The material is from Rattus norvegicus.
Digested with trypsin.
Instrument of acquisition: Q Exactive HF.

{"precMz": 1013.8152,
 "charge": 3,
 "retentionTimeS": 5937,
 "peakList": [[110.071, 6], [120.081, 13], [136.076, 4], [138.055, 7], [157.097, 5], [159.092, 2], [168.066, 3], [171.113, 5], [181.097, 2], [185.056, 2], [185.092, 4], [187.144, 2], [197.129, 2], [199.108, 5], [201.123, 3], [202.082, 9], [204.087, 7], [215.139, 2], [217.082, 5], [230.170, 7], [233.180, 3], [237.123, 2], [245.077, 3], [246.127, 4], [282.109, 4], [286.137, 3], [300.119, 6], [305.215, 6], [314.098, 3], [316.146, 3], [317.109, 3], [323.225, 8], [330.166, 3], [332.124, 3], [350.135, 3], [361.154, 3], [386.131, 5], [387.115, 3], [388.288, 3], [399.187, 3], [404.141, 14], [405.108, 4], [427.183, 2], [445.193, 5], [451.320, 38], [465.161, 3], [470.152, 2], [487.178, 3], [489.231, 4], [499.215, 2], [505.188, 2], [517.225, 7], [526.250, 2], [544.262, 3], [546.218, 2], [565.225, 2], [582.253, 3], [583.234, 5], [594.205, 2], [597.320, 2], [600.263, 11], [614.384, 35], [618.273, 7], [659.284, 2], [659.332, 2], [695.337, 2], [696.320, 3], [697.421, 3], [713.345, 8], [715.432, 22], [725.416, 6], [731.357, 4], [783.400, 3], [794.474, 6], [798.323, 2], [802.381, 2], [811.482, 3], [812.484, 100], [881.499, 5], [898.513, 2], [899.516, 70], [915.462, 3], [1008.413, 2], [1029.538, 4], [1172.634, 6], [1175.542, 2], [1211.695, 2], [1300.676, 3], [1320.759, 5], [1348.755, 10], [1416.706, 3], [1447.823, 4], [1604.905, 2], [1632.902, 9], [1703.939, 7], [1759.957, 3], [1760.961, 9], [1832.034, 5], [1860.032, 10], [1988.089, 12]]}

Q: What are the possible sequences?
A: SNSDITISELDVDSFDEC(cam)ISPTYK(tmtpro), 99%

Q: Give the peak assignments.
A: 451.320 y1, 614.384 y2, 715.432 y3, 812.484 y4, 899.516 y5, 1172.634 y7, 1416.706 y9, 202.082 b2, 404.141 b4, 517.225 b5, 618.273 b6, 731.357 b7, 1175.542 b11, 697.421 y3-H2O, 794.474 y4-H2O, 881.499 y5-H2O, 185.056 b2-NH3, 386.131 b4-H2O, 387.115 b4-NH3, 499.215 b5-H2O, 600.263 b6-H2O, 713.345 b7-H2O, 489.231 a5, 157.097 int. SP-CO, 171.113 int. PT-CO, 181.097 int. PT-H2O, 185.092 int. SP, 187.144 int. IT-CO, 197.129 int. IT-H2O, 199.108 int. PT, 201.123 int. IS, 215.139 int. IT, 217.082 int. SE, 245.077 int. DE, 317.109 int. NSD, 330.166 int. DIT, 332.124 int. DSF-H2O, 350.135 int. DSF, 361.154 int. C(cam)IS, 405.108 int. DEC(cam), 445.193 int. SELD, 465.161 int. DSFD, 120.081 F immonium, 136.076 Y immonium, 305.215 tag ion

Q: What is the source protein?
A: Signal-induced proliferation-associated 1-like protein 1 (Sipa1l1, O35412), residues 174 to 197; it is shared, with other genes numbering 1.

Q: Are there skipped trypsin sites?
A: None were missed.

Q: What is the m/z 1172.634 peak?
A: The peak at m/z 1172.634 belongs to y7, i.e. the last 7 residues (CISPTYK), charge 1+.